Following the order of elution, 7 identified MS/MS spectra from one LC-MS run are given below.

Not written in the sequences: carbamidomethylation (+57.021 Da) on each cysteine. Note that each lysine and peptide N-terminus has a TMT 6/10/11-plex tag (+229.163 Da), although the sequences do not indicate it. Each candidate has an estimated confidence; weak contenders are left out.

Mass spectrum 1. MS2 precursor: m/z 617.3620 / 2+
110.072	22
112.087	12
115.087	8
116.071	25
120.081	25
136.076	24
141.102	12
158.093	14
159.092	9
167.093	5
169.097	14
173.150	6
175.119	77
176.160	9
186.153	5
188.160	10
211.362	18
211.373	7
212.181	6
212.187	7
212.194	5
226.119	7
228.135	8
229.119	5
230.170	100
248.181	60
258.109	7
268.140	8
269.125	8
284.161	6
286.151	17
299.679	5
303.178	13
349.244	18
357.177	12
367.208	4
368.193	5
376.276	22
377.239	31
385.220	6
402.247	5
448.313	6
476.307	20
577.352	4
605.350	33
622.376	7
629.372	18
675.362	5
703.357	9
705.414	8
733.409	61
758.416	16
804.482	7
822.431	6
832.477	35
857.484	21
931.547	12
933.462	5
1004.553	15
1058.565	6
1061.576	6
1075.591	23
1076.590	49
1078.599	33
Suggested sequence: FVEQVVQR
Confidence in the match: firm, 99%
PTMs: only the fixed ones; Error: +1.2 ppm; Species: Synechococcus elongatus
Fragment ions:
110.072	22	n/a
112.087	12	R-NH3 immonium
115.087	8	n/a
116.071	25	n/a
120.081	25	F immonium
136.076	24	n/a
141.102	12	n/a
158.093	14	y1-NH3
159.092	9	n/a
167.093	5	n/a
169.097	14	n/a
173.150	6	n/a
175.119	77	y1
176.160	9	n/a
186.153	5	n/a
188.160	10	n/a
211.362	18	n/a
211.373	7	n/a
212.181	6	n/a
212.187	7	n/a
212.194	5	n/a
226.119	7	n/a
228.135	8	internal QV
229.119	5	internal VE
230.170	100	cleaved tag
248.181	60	n/a
258.109	7	internal EQ
268.140	8	n/a
269.125	8	n/a
284.161	6	n/a
286.151	17	y2-NH3
299.679	5	n/a
303.178	13	y2
349.244	18	a1
357.177	12	internal VEQ
367.208	4	n/a
368.193	5	n/a
376.276	22	n/a
377.239	31	b1
385.220	6	y3-NH3
402.247	5	y3
448.313	6	a2
476.307	20	b2
577.352	4	a3
605.350	33	b3
622.376	7	n/a
629.372	18	y5
675.362	5	n/a
703.357	9	n/a
705.414	8	a4
733.409	61	b4
758.416	16	y6
804.482	7	a5
822.431	6	n/a
832.477	35	b5
857.484	21	y7
931.547	12	b6
933.462	5	n/a
1004.553	15	n/a
1058.565	6	n/a
1061.576	6	n/a
1075.591	23	n/a
1076.590	49	n/a
1078.599	33	n/a

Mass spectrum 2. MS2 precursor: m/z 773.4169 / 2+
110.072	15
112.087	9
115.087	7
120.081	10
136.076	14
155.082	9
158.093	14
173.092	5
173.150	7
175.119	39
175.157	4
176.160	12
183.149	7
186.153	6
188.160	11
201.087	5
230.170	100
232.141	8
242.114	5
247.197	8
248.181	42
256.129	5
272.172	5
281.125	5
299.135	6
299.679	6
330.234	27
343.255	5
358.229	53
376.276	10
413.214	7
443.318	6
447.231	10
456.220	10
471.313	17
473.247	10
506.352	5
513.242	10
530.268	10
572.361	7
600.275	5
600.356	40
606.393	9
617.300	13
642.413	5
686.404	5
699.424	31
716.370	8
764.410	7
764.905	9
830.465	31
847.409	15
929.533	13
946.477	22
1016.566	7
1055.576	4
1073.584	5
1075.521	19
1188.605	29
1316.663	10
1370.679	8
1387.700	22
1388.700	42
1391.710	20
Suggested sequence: QLEVMVSGPGSGR
Confidence in the match: firm, 99%
PTMs: only the fixed ones; Error: +0.6 ppm; Species: Synechococcus elongatus
Fragment ions:
110.072	15	n/a
112.087	9	R-NH3 immonium
115.087	7	n/a
120.081	10	n/a
136.076	14	n/a
155.082	9	internal GP
158.093	14	y1-NH3
173.092	5	n/a
173.150	7	n/a
175.119	39	y1
175.157	4	n/a
176.160	12	n/a
183.149	7	n/a
186.153	6	n/a
188.160	11	n/a
201.087	5	n/a
230.170	100	cleaved tag
232.141	8	y2
242.114	5	internal SGP
247.197	8	n/a
248.181	42	n/a
256.129	5	n/a
272.172	5	n/a
281.125	5	n/a
299.135	6	internal SGPG
299.679	6	n/a
330.234	27	a1
343.255	5	n/a
358.229	53	b1
376.276	10	n/a
413.214	7	n/a
443.318	6	a2
447.231	10	n/a
456.220	10	y5-NH3
471.313	17	b2
473.247	10	y5
506.352	5	n/a
513.242	10	y6-NH3
530.268	10	y6
572.361	7	a3
600.275	5	y7-NH3
600.356	40	b3
606.393	9	n/a
617.300	13	y7
642.413	5	n/a
686.404	5	n/a
699.424	31	b4
716.370	8	y8
764.410	7	parent-H2O++
764.905	9	parent-NH3++
830.465	31	b5
847.409	15	y9
929.533	13	b6
946.477	22	y10
1016.566	7	b7
1055.576	4	b8-H2O
1073.584	5	b8
1075.521	19	y11
1188.605	29	y12
1316.663	10	n/a
1370.679	8	n/a
1387.700	22	n/a
1388.700	42	n/a
1391.710	20	n/a

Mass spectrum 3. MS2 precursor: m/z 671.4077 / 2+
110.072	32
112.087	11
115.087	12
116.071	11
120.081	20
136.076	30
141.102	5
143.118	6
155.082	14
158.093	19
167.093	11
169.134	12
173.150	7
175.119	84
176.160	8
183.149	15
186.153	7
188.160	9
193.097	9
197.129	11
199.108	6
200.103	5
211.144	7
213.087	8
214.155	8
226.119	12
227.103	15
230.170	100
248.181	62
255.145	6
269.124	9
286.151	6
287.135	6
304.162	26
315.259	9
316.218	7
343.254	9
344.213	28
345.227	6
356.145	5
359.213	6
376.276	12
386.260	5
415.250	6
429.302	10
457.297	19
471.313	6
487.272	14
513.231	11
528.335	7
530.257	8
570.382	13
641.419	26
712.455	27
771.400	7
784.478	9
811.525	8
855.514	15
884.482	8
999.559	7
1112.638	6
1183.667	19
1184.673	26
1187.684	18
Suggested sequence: IQAELAIAQR
Confidence in the match: firm, 99%
PTMs: only the fixed ones; Error: +2.2 ppm
Fragment ions:
110.072	32	n/a
112.087	11	R-NH3 immonium
115.087	12	n/a
116.071	11	n/a
120.081	20	n/a
136.076	30	n/a
141.102	5	n/a
143.118	6	n/a
155.082	14	n/a
158.093	19	y1-NH3
167.093	11	n/a
169.134	12	n/a
173.150	7	n/a
175.119	84	y1
176.160	8	n/a
183.149	15	n/a
186.153	7	n/a
188.160	9	n/a
193.097	9	n/a
197.129	11	n/a
199.108	6	n/a
200.103	5	n/a
211.144	7	n/a
213.087	8	n/a
214.155	8	n/a
226.119	12	n/a
227.103	15	n/a
230.170	100	cleaved tag
248.181	62	n/a
255.145	6	n/a
269.124	9	n/a
286.151	6	y2-NH3
287.135	6	n/a
304.162	26	n/a
315.259	9	a1
316.218	7	n/a
343.254	9	b1
344.213	28	n/a
345.227	6	n/a
356.145	5	n/a
359.213	6	n/a
376.276	12	n/a
386.260	5	n/a
415.250	6	n/a
429.302	10	n/a
457.297	19	n/a
471.313	6	b2
487.272	14	n/a
513.231	11	n/a
528.335	7	n/a
530.257	8	n/a
570.382	13	n/a
641.419	26	n/a
712.455	27	n/a
771.400	7	n/a
784.478	9	b5
811.525	8	n/a
855.514	15	b6
884.482	8	n/a
999.559	7	y9
1112.638	6	n/a
1183.667	19	n/a
1184.673	26	n/a
1187.684	18	n/a
Likely co-fragmented peptide: NILAAVPEER, charge 2, m/z 670.89; its peaks: y2 304.162; b2 457.297; y4 530.257; b3 570.382; b4 641.419; b5 712.455; y7 771.400; b6 811.525; y8 884.482

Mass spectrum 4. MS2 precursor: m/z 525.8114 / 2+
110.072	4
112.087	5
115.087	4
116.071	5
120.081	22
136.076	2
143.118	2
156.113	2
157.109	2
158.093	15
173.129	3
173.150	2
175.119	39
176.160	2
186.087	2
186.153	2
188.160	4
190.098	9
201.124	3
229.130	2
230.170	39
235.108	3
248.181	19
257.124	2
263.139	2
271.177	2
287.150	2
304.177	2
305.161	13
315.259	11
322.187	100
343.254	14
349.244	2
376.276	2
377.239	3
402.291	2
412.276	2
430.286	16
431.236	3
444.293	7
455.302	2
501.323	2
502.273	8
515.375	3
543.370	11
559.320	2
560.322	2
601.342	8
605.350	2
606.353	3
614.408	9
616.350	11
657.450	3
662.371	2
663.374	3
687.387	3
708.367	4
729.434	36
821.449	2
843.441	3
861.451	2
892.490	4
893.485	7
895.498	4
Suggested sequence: LSLADFR
Confidence in the match: firm, 99%
PTMs: only the fixed ones; Error: +1.0 ppm; Species: Synechococcus elongatus
Fragment ions:
110.072	4	n/a
112.087	5	R-NH3 immonium
115.087	4	n/a
116.071	5	n/a
120.081	22	F immonium
136.076	2	n/a
143.118	2	n/a
156.113	2	n/a
157.109	2	y1-H2O
158.093	15	y1-NH3
173.129	3	internal SL-CO
173.150	2	n/a
175.119	39	y1
176.160	2	n/a
186.087	2	n/a
186.153	2	n/a
188.160	4	n/a
190.098	9	n/a
201.124	3	internal SL
229.130	2	n/a
230.170	39	cleaved tag
235.108	3	n/a
248.181	19	n/a
257.124	2	n/a
263.139	2	n/a
271.177	2	n/a
287.150	2	n/a
304.177	2	y2-H2O
305.161	13	y2-NH3
315.259	11	a1
322.187	100	y2
343.254	14	b1
349.244	2	n/a
376.276	2	n/a
377.239	3	n/a
402.291	2	a2
412.276	2	b2-H2O
430.286	16	b2
431.236	3	n/a
444.293	7	n/a
455.302	2	n/a
501.323	2	n/a
502.273	8	n/a
515.375	3	a3
543.370	11	b3
559.320	2	n/a
560.322	2	n/a
601.342	8	n/a
605.350	2	n/a
606.353	3	n/a
614.408	9	b4
616.350	11	n/a
657.450	3	n/a
662.371	2	n/a
663.374	3	n/a
687.387	3	n/a
708.367	4	y6
729.434	36	b5
821.449	2	n/a
843.441	3	n/a
861.451	2	n/a
892.490	4	n/a
893.485	7	n/a
895.498	4	n/a

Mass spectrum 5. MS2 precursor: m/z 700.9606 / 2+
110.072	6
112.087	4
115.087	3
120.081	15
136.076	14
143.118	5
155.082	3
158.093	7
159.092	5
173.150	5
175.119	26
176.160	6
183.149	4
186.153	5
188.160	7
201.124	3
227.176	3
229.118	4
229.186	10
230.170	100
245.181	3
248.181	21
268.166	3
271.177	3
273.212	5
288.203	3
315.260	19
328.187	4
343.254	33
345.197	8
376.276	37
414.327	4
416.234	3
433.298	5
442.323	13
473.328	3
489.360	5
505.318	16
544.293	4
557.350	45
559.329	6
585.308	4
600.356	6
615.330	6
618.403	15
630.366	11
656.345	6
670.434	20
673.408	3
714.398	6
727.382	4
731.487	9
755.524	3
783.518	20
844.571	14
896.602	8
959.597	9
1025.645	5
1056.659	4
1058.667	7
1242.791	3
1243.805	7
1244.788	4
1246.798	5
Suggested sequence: LVDLLIEK
Confidence in the match: firm, 99%
PTMs: only the fixed ones; Error: +0.7 ppm; Species: Synechococcus elongatus
Fragment ions:
110.072	6	n/a
112.087	4	n/a
115.087	3	n/a
120.081	15	n/a
136.076	14	n/a
143.118	5	n/a
155.082	3	n/a
158.093	7	n/a
159.092	5	n/a
173.150	5	n/a
175.119	26	n/a
176.160	6	n/a
183.149	4	n/a
186.153	5	n/a
188.160	7	n/a
201.124	3	internal DL-CO
227.176	3	internal LL
229.118	4	internal DL
229.186	10	n/a
230.170	100	cleaved tag
245.181	3	n/a
248.181	21	n/a
268.166	3	n/a
271.177	3	n/a
273.212	5	n/a
288.203	3	n/a
315.260	19	a1
328.187	4	internal VDL
343.254	33	b1
345.197	8	n/a
376.276	37	y1
414.327	4	a2
416.234	3	n/a
433.298	5	n/a
442.323	13	b2
473.328	3	n/a
489.360	5	n/a
505.318	16	y2
544.293	4	n/a
557.350	45	b3
559.329	6	n/a
585.308	4	n/a
600.356	6	n/a
615.330	6	n/a
618.403	15	y3
630.366	11	n/a
656.345	6	n/a
670.434	20	b4
673.408	3	n/a
714.398	6	n/a
727.382	4	n/a
731.487	9	y4
755.524	3	a5
783.518	20	b5
844.571	14	y5
896.602	8	b6
959.597	9	y6
1025.645	5	b7
1056.659	4	n/a
1058.667	7	y7
1242.791	3	n/a
1243.805	7	n/a
1244.788	4	n/a
1246.798	5	n/a

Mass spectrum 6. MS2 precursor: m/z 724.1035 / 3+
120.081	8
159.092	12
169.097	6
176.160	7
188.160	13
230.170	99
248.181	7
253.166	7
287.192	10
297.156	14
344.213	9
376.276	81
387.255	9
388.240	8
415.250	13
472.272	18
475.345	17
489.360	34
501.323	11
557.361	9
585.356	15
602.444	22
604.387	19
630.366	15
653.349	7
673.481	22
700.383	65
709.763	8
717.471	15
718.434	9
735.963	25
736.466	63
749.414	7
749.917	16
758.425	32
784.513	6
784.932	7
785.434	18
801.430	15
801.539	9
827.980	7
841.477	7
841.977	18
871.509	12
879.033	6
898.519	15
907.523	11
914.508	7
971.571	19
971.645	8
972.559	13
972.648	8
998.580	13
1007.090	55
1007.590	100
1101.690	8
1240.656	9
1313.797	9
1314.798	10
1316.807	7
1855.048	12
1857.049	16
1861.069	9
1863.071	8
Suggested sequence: GGAGIDTLREGLQALLK
Confidence in the match: firm, 99%
PTMs: only the fixed ones; Error: -0.0 ppm; Species: Synechococcus elongatus
Fragment ions:
120.081	8	n/a
159.092	12	n/a
169.097	6	n/a
176.160	7	n/a
188.160	13	n/a
230.170	99	cleaved tag
248.181	7	n/a
253.166	7	n/a
287.192	10	b1
297.156	14	n/a
344.213	9	b2
376.276	81	y1
387.255	9	a3
388.240	8	n/a
415.250	13	b3
472.272	18	b4
475.345	17	n/a
489.360	34	y2
501.323	11	n/a
557.361	9	a5
585.356	15	b5
602.444	22	y3
604.387	19	n/a
630.366	15	n/a
653.349	7	n/a
673.481	22	y4
700.383	65	b6
709.763	8	n/a
717.471	15	n/a
718.434	9	parent-NH3+++
735.963	25	y11++
736.466	63	n/a
749.414	7	b13++
749.917	16	n/a
758.425	32	n/a
784.513	6	y5-NH3
784.932	7	b14++
785.434	18	n/a
801.430	15	b7
801.539	9	y5
827.980	7	n/a
841.477	7	b15++
841.977	18	n/a
871.509	12	n/a
879.033	6	n/a
898.519	15	n/a
907.523	11	n/a
914.508	7	b8
971.571	19	n/a
971.645	8	y7
972.559	13	n/a
972.648	8	y7 isotope
998.580	13	n/a
1007.090	55	n/a
1007.590	100	n/a
1101.690	8	n/a
1240.656	9	n/a
1313.797	9	n/a
1314.798	10	n/a
1316.807	7	n/a
1855.048	12	n/a
1857.049	16	n/a
1861.069	9	n/a
1863.071	8	n/a

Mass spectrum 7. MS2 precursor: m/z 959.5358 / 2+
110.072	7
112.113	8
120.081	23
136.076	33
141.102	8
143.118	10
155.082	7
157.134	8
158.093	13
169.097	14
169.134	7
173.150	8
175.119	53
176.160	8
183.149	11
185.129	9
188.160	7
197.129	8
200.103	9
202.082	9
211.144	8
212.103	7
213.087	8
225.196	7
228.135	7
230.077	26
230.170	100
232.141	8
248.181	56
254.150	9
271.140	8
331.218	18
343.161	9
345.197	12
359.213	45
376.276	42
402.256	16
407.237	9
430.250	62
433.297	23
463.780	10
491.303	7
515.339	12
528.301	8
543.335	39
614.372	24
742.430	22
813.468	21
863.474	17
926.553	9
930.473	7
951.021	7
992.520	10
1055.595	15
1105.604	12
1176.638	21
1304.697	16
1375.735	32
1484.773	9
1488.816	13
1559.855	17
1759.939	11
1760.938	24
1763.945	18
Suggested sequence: EAIAQAIEYAAQAIAR
Confidence in the match: firm, 99%
PTMs: only the fixed ones; Error: +2.5 ppm; Species: Synechococcus elongatus
Fragment ions:
110.072	7	n/a
112.113	8	n/a
120.081	23	n/a
136.076	33	Y immonium
141.102	8	n/a
143.118	10	n/a
155.082	7	n/a
157.134	8	internal AI-CO
158.093	13	y1-NH3
169.097	14	n/a
169.134	7	n/a
173.150	8	n/a
175.119	53	y1
176.160	8	n/a
183.149	11	n/a
185.129	9	internal AI
188.160	7	n/a
197.129	8	n/a
200.103	9	internal AQ
202.082	9	n/a
211.144	8	n/a
212.103	7	n/a
213.087	8	n/a
225.196	7	n/a
228.135	7	n/a
230.077	26	n/a
230.170	100	cleaved tag
232.141	8	n/a
248.181	56	n/a
254.150	9	n/a
271.140	8	internal AQA
331.218	18	a1
343.161	9	n/a
345.197	12	n/a
359.213	45	b1
376.276	42	n/a
402.256	16	a2
407.237	9	n/a
430.250	62	b2
433.297	23	n/a
463.780	10	n/a
491.303	7	n/a
515.339	12	a3
528.301	8	n/a
543.335	39	b3
614.372	24	b4
742.430	22	b5
813.468	21	b6
863.474	17	y8
926.553	9	b7
930.473	7	n/a
951.021	7	parent-NH3++
992.520	10	y9
1055.595	15	b8
1105.604	12	y10
1176.638	21	y11
1304.697	16	y12
1375.735	32	y13
1484.773	9	n/a
1488.816	13	n/a
1559.855	17	n/a
1759.939	11	n/a
1760.938	24	n/a
1763.945	18	n/a

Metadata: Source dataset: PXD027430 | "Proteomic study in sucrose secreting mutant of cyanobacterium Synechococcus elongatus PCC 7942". Taxon: Synechococcus elongatus PCC 7942 = FACHB-805. Conditions of this sample: strain: PCC 7942. Protein cleavage by trypsin. Acquired on Q Exactive HF.